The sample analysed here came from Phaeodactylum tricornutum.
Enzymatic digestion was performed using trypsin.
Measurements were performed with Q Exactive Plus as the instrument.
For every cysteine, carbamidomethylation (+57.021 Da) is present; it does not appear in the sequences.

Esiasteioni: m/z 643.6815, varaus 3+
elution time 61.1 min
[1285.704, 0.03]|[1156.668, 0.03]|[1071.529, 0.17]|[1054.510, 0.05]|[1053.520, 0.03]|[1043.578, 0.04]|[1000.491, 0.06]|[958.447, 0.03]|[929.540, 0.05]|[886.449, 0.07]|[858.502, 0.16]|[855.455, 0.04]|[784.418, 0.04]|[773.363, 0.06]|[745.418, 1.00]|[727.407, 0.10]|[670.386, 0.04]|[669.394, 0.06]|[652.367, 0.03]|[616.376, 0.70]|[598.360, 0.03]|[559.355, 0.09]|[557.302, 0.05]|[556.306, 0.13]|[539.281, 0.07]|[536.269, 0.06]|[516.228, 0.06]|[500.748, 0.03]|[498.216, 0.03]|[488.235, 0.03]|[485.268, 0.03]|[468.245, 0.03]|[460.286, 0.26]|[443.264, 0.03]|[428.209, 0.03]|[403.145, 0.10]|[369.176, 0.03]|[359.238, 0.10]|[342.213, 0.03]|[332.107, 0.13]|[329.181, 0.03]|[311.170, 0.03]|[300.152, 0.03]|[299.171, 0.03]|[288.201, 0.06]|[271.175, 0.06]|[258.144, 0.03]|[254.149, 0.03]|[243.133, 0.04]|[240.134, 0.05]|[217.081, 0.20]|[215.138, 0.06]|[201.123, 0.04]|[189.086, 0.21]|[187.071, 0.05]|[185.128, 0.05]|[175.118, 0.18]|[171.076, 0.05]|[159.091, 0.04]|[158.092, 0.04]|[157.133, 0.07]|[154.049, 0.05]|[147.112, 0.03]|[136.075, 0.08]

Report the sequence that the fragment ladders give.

Charge 3+ and m/z 643.6815 put the neutral mass of the precursor at 1928.023 Da.

y series, read from the C-terminus, beginning at water plus a proton (19.018):
y1 175.118: +156.100 = R
y2 288.201: +113.083 = L/I
y3 359.238: +71.037 = A
y4 460.286: +101.048 = T
y5 559.355: +99.069 = V
y6 616.376: +57.021 = G
y7 745.418: +129.042 = E
y8 858.502: +113.084 = L/I
y9 929.540: +71.038 = A
y10 1043.578: +114.038 = N
y11 1156.668: +113.090 = L/I
y12 1285.704: +129.036 = E
Last y ion to MH+: 643.33 = a stretch of undetermined residues

Here is the b series, read from the N-terminus and starting from a proton (1.007):
b2 217.081: +216.074 = possibly D + T, or E + S (order not shown)
b3 332.107: +115.026 = D
b4 403.145: +71.038 = A
b5 516.228: +113.083 = L/I
b7 773.363: +257.135 = possibly A + W, or E + K, or R + T (order not shown)
b8 886.449: +113.086 = L/I
b9 1000.491: +114.042 = N
b10 1071.529: +71.038 = A

Given the precursor mass, the b ion at 516.228 and the y ion at 1285.704 break bonds that are 128.11 apart: K

So far the sequence reads <gap 216.074>DALKELNALEGVTALR, with masses in place of the unread parts. Each L may be isoleucine.

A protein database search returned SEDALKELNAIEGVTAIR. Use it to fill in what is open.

216.074 Da is SE, whose residues add up to 216.075.
The peptide's calculated mass is 1928.021 Da.

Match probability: 99%
Peaks accounted for:
- y7, 745.418
- y6, 616.376
- y4, 460.286
- a2, 189.086
- b2, 217.081
- y1, 175.118
- b10, 1071.529
- y8, 858.502
- b3, 332.107
- y3, 359.238
- b4, 403.145
- y7-H2O, 727.407
- y5, 559.355
- b8, 886.449
- int AL-CO, 157.133
- b9, 1000.491
- y2-NH3, 271.175
- b7, 773.363
- int EL-CO, 215.138
- b10^2+, 536.269
- y2, 288.201
- b5, 516.228
- b10-NH3, 1054.510
- int KE-H2O, 240.134
- int DA, 187.071
- int AL, 185.128
- y9, 929.540
- int EL, 243.133
- y1-NH3, 158.092
- y10, 1043.578
- int VT, 201.123
- b5-H2O, 498.216
- y12, 1285.704
- int GVTA, 329.181
- int LNA, 299.171
- y11, 1156.668
- b9^2+, 500.748
- int KE, 258.144
- a5, 488.235
- y4-NH3, 443.264
- b10-H2O, 1053.520
- int KELN, 485.268
- y3-NH3, 342.213
- y6-H2O, 598.360